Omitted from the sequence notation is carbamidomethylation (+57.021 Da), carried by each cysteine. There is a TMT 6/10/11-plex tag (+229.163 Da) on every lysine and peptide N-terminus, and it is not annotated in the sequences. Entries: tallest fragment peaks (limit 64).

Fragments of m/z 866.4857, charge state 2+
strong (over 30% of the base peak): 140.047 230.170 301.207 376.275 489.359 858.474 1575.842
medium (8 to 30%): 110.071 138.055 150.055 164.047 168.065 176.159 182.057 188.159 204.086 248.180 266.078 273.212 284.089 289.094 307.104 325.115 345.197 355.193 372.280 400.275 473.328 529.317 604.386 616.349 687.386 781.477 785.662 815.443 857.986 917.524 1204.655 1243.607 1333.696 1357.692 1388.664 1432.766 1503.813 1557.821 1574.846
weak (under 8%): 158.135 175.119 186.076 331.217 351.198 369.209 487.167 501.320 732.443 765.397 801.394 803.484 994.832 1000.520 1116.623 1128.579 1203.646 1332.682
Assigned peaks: 376.28 [y1] | 489.36 [y2] | 604.39 [y3] | 732.44 [y4] | 803.48 [y5] | 917.52 [y6] | 1116.62 [y8] | 1203.65 [y9] | 1332.68 [y10] | 301.21 [b1] | 400.28 [b2] | 529.32 [b3] | 616.35 [b4] | 687.39 [b5] | 815.44 [b6] | 1000.52 [b8] | 1128.58 [b9] | 1243.61 [b10] | 273.21 [a1] | 372.28 [a2] | 501.32 [a3] | 230.17 [intact tag]
Peptide call: AVESAQNAQDLK
Confidence in the match: secure, 99%
Modified residues: only the fixed ones; Calculated mass: 1730.9569 Da; Precursor mass error: -0.0 ppm; Matched intensity: 43%; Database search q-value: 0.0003; Source protein: E3 ubiquitin protein ligase (NEMVEDRAFT_v1g247601, A7SV65); Protein positions: 195-206; Protein's organism: Nematostella vectensis; Neutral mass: 1730.957 Da; Order taken from the database: none

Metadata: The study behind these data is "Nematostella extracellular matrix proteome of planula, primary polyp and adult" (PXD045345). Sample organism: Nematostella vectensis. The sample: material: decellularized mesoglea (extracellular matrix). The proteins were cleaved with trypsin. Instrument used: Q Exactive.